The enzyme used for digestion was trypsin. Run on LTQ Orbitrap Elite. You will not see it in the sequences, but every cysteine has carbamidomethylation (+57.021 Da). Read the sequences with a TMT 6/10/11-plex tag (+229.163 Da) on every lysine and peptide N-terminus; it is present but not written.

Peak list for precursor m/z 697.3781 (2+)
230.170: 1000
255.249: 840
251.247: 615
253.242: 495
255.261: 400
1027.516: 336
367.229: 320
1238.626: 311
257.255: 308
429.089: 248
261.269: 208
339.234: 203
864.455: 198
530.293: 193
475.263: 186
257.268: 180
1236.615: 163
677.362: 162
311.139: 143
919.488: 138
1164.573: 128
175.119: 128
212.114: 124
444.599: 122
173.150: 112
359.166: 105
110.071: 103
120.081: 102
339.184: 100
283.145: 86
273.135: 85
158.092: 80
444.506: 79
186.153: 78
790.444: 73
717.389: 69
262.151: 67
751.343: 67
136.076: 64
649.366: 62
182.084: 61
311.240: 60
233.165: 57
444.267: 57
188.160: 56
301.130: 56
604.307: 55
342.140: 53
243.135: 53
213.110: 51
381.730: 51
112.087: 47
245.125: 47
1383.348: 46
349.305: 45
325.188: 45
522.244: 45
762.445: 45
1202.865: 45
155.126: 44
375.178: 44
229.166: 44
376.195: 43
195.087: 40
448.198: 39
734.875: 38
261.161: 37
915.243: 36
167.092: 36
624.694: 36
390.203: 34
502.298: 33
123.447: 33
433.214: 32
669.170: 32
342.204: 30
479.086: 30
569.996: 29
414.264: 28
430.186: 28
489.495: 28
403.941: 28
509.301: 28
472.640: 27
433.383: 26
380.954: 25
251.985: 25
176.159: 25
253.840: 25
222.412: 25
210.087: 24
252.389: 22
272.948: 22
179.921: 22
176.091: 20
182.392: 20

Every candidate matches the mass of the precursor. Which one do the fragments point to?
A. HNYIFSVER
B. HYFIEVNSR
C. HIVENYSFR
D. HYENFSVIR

B, sequence HYFIEVNSR.

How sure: confident, 99%
Fragment annotation: immonium H at 110.071, immonium R-NH3 at 112.087, immonium F at 120.081, immonium Y at 136.076, y_1-NH3 at 158.092, y_1 at 175.119, whole tag at 230.170, y_2-NH3 at 245.125, y_2 at 262.151, a_1 at 339.234, internal-IEV at 342.204, y_3-NH3 at 359.166, b_1 at 367.229, y_3 at 376.195, internal-FIE at 390.203, y_4 at 475.263, a_2 at 502.298, b_2 at 530.293, y_5 at 604.307, a_3 at 649.366, b_3 at 677.362, y_6 at 717.389, a_4 at 762.445, b_4 at 790.444, y_7 at 864.455, b_5 at 919.488, y_8 at 1027.516